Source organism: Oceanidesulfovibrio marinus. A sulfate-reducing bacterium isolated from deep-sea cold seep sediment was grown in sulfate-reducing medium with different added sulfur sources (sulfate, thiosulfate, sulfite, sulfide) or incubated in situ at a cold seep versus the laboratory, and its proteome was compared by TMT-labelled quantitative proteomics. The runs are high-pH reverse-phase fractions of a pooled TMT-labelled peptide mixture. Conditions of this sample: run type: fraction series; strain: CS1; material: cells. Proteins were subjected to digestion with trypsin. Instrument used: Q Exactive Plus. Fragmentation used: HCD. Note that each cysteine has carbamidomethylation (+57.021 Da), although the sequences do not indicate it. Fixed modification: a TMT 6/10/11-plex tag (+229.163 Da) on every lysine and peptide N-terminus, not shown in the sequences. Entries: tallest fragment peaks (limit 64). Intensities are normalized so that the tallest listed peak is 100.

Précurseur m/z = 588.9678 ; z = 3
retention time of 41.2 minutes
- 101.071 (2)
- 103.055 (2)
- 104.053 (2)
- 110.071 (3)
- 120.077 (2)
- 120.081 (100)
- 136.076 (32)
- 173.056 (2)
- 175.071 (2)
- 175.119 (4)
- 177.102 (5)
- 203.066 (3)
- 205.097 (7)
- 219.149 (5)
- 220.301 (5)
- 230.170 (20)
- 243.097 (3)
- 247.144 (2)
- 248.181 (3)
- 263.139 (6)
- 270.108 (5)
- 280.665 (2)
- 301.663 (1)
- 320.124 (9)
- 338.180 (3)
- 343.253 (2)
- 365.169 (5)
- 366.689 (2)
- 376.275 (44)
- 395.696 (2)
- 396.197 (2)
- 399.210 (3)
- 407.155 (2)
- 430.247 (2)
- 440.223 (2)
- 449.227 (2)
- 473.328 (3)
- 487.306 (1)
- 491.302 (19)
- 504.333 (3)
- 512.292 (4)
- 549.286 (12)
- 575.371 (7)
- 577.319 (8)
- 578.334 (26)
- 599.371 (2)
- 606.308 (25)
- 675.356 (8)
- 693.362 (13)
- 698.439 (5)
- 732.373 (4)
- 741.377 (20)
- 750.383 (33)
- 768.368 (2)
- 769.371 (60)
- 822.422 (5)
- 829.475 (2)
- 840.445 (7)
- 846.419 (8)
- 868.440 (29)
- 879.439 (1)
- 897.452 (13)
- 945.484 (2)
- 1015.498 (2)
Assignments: 376.275 [y1 +K], 491.302 [y2 +D], 578.334 [y3 +S], 693.362 [y4 +D], 750.383 [y5 +G], 897.452 [y6 +F], 449.227 [y6^2], 549.286 [b3 +GFD], 606.308 [b4 +G], 769.371 [b5 +Y], 868.440 [b6 +V], 280.665 [y3-H2O^2], 675.356 [y4-H2O], 338.180 [y4-H2O^2], 732.373 [y5-H2O], 366.689 [y5-H2O^2], 879.439 [y6-H2O], 440.223 [y6-H2O^2], 741.377 [a5], 840.445 [a6], 173.056 [internal DG], 175.071 [internal DS-CO], 177.102 [internal FG-CO], 203.066 [internal DS], 205.097 [internal FG], 219.149 [internal VF-CO], 247.144 [internal VF], 263.139 [internal YV], 320.124 [internal FDG], 407.155 [internal FGDS], 120.081 [immonium F], 136.076 [immonium Y], 230.170 [tag ion]
First choice: GFDGYVFGDSDK (confident)
Modified residues: only the fixed ones
Formula: C75[13C]8H119N15[15N]2O25
Theoretical neutral mass: 1763.8772 Da
Precursor mass error: +2.5 ppm
Explained intensity: 84%
Cleavages seen: 9 of 11
Measured neutral mass: 1763.882 Da
Order not fixed by the main ion series: G1-D3